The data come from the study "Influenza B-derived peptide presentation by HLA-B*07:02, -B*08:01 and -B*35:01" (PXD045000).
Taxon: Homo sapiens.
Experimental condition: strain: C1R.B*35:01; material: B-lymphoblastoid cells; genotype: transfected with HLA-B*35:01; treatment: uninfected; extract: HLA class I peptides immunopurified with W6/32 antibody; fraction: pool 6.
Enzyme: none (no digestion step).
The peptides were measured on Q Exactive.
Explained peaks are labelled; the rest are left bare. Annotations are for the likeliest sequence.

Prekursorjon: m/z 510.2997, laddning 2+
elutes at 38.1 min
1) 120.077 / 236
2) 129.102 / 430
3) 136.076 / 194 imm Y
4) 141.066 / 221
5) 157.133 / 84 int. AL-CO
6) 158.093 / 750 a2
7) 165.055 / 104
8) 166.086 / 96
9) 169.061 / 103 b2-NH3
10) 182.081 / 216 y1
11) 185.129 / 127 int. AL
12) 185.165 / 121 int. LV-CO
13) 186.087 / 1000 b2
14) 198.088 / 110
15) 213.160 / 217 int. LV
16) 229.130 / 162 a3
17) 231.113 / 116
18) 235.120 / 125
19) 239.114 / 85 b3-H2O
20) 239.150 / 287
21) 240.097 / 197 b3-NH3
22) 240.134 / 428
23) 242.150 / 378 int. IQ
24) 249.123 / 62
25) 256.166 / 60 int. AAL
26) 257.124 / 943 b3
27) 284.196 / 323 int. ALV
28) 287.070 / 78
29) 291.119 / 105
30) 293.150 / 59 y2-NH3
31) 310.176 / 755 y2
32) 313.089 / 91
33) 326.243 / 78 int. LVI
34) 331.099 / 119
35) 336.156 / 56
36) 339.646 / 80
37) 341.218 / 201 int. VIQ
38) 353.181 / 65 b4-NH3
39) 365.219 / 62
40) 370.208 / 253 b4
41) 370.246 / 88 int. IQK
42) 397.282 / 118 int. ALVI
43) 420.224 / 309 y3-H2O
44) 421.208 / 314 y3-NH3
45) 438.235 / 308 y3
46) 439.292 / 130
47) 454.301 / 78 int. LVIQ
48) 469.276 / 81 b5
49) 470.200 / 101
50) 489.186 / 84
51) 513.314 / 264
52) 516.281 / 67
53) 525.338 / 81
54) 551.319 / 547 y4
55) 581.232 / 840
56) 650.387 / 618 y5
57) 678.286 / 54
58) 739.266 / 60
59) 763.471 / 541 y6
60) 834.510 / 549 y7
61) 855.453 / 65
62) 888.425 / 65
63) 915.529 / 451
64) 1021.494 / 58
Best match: NAALVIQKY, probability 99%
Formula: C47H78N12O13; Precursor error: +3.6 ppm; Backbone bonds with an ion: 7 of 8; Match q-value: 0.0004; Taxon: Homo sapiens; Measured neutral mass: 1018.585 Da